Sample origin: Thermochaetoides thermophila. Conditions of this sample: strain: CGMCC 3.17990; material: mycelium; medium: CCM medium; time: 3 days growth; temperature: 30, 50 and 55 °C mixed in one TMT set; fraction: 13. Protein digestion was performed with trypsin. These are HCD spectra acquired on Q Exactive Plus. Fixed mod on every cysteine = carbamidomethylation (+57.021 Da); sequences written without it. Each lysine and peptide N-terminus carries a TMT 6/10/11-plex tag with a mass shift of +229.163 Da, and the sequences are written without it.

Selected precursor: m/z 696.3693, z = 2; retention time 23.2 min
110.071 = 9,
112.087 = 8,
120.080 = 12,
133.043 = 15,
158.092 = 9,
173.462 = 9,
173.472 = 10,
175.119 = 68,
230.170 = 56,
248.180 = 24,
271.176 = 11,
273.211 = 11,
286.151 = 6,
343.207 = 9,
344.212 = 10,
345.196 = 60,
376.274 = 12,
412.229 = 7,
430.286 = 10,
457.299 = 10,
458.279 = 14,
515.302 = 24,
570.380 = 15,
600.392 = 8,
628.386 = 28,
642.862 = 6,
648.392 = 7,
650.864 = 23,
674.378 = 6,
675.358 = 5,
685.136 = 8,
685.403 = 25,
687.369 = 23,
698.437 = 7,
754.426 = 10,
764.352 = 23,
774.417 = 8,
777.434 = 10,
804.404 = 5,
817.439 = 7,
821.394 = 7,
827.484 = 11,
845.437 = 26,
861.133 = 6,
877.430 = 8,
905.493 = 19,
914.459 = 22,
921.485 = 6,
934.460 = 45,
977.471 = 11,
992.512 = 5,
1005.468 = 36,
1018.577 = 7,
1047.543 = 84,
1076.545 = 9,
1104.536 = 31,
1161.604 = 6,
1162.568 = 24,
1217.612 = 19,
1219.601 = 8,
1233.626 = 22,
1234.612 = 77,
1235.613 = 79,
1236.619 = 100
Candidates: {"DLGLGCCVLR": "99%"}
Modified residues: only the fixed ones | Chemical formula: C55[13C]4H103N16[15N]O17S2 | Calculated monoisotopic mass: 1390.7264 Da | Precursor mass error: -1.7 ppm | Intensity explained: 51% | Cleavages seen: 9 of 9 | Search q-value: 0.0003 | Species: Chaetomium thermophilum | Order not fixed by the main ion series: none
Peaks accounted for: 112.09 is immonium R-NH3 | 133.04 is immonium C(cam) | 158.09 is y1-NH3 | 175.12 is y1 | 230.17 is tag ion | 271.18 is y2-NH3 | 345.20 is b1 | 430.29 is a2 | 458.28 is b2 | 515.30 is b3 | 600.39 is a4 | 628.39 is b4 | 685.40 is b5 | 687.37 is parent-H2O²⁺ | 764.35 is y6 | 817.44 is a6 | 845.44 is b6 | 877.43 is y7 | 934.46 is y8 | 977.47 is a7 | 1005.47 is b7 | 1047.54 is y9 | 1076.55 is a8 | 1104.54 is b8 | 1217.61 is b9
Probable co-eluting peptide: NLIQEFNQR, charge 2, m/z 695.89; its peaks: 457.30 is b2 | 570.38 is b3 | 698.44 is b4 | 821.39 is y6 | 827.48 is b5